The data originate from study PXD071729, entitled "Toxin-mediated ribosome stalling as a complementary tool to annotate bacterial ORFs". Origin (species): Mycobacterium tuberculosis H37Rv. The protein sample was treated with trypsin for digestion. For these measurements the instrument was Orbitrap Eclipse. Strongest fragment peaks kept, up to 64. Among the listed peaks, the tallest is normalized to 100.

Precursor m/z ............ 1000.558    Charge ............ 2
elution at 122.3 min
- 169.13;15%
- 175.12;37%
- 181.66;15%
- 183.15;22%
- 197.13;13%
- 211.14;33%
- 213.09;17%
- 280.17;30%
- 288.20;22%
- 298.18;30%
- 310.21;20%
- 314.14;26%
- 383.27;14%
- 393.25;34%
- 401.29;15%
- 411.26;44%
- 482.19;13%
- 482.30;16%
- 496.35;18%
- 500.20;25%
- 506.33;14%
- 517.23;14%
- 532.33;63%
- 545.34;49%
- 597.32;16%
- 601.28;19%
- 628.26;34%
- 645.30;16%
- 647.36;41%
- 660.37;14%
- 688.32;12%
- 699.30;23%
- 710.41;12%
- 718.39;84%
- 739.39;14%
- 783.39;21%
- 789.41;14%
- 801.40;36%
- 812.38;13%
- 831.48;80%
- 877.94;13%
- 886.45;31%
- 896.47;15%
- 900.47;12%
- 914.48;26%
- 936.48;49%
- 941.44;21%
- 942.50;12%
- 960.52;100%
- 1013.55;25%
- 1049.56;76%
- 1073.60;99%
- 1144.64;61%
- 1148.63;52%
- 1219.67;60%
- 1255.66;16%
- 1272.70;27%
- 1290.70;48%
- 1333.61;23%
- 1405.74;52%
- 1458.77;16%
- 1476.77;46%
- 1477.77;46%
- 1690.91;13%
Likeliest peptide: LPVTLADAAVLFEDSALVR, probability 99%
PTMs: none
Theoretical neutral mass: 1999.0990 Da
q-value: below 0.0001
Protein: Probable glutamine synthetase GlnA4 (Glutamine synthase) (GS-II) (glnA4, I6X5K1)
Species: Mycobacterium tuberculosis
What each peak is: 175.12: y1, 183.15: a2, 211.14: b2, 280.17: internal PVT-H2O, 298.18: internal PVT, 310.21: b3, 383.27: a4, 393.25: b4-H2O, 411.26: b4, 482.30: internal PVTLA, 506.33: b5-H2O, 545.34: y5, 597.32: internal PVTLAD, 660.37: y6, 710.41: b7, 789.41: y7, 936.48: y8, 1049.56: y9, 1148.63: y10, 1219.67: y11, 1272.70: y12-H2O, 1290.70: y12, 1405.74: y13, 1458.77: y14-H2O, 1476.77: y14, 1477.77: y14 iso1, 1690.91: y16
Likely also present: LGVDTDSLLVSQPDTGEQALEIADMLIR, 3+, precursor 1000.51. Ions: 288.20: y2, 401.29: y3, 532.33: y4, 601.28: b6, 647.36: y5, 688.32: b7, 718.39: y6, 801.40: b8, 831.48: y7, 914.48: b9, 960.52: y8, 1013.55: b10, 1073.60: y9, 1144.64: y10